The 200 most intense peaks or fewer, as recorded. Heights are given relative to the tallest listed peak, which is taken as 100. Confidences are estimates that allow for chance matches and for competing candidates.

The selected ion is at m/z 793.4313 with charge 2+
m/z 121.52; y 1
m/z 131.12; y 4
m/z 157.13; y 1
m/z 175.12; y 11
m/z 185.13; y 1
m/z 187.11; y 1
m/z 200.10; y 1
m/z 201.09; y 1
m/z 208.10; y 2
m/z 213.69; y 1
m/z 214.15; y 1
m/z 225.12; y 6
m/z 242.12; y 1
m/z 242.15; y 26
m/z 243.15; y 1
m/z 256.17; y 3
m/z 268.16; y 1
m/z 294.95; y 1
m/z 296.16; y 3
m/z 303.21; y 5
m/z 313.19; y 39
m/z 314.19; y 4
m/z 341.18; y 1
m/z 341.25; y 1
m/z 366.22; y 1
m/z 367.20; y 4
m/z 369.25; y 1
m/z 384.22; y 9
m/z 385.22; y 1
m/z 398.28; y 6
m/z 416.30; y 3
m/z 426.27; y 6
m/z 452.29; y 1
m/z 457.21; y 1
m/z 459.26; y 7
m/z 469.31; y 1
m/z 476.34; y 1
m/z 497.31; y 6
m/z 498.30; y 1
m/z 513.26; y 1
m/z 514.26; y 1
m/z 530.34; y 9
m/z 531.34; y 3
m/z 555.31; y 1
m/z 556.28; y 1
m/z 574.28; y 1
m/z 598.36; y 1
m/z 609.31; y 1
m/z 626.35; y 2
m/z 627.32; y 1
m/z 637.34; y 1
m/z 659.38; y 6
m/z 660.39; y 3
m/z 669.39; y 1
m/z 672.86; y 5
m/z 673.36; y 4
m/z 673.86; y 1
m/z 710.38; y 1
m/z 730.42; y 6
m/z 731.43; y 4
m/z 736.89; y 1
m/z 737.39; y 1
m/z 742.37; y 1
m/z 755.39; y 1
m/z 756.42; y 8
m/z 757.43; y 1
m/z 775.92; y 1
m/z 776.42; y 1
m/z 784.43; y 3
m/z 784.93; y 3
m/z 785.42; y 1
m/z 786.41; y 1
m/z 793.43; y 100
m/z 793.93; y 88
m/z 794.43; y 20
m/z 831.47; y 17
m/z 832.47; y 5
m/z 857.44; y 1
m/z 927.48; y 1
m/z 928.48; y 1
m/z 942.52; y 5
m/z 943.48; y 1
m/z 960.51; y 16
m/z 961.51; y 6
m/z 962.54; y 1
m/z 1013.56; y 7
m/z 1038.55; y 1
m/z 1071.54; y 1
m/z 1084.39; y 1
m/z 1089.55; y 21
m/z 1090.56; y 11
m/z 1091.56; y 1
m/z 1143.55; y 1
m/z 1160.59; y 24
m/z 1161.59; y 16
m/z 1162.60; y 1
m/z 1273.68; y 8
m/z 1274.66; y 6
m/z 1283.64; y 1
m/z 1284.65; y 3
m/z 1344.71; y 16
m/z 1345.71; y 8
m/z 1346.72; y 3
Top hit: IQALAEETAQ[Deamidated]NLKR
Chance of being right: 95%
Mods: deamidation on Q10; Calculated mass: 1584.8471 Da; Mass error: +0.6 ppm; Share of listed intensity explained: 86%; Backbone bonds with an ion: 13 of 13; Source protein: Exocyst complex component 8 (EXOC8, Q8IYI6); Residues: 48-61; Protein's organism: Homo sapiens; Neutral mass: 1584.848 Da; Residues the ladder does not order: none
Peaks accounted for:
793.43,p++
793.93,p++ iso1
313.19,b3
242.15,b2
1160.59,y10
1089.55,y9
794.43,p++ iso2
831.47,y7
960.51,y8
1161.59,y10 iso1
1344.71,y12
1090.56,y9 iso1
175.12,y1
384.22,int QALA
530.34,y4
1345.71,y12 iso1
1273.68,y11
659.38,y5
730.42,y6
426.27,b4
398.28,a4
225.12,b2-NH3
497.31,b5
832.47,y7 iso1
303.21,y2
672.86,y12++
673.36,y12++ iso1
314.19,b3 iso1
731.43,y6 iso1
784.43,p-H2O++
296.16,b3-NH3
784.93,p-H2O++ iso1
1346.72,y12 iso2
416.30,y3
256.17,int ALA
531.34,y4 iso1
626.35,b6
185.13,int AL
1162.60,y10 iso2
673.86,y12++ iso2
469.31,a5
1283.64,b12
755.39,b7
927.48,b9
928.48,b9 iso1
737.39,b7-H2O
637.34,y11++
200.10,int QA
736.89,y13++
1091.56,y9 iso2
1071.54,y9-H2O
943.48,y8-NH3
157.13,int AL-CO
214.15,a2
243.15,b2 iso1
201.09,int AE

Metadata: The sample comes from Homo sapiens. Proteins were cut into peptides with trypsin. Fragmentation mode: HCD.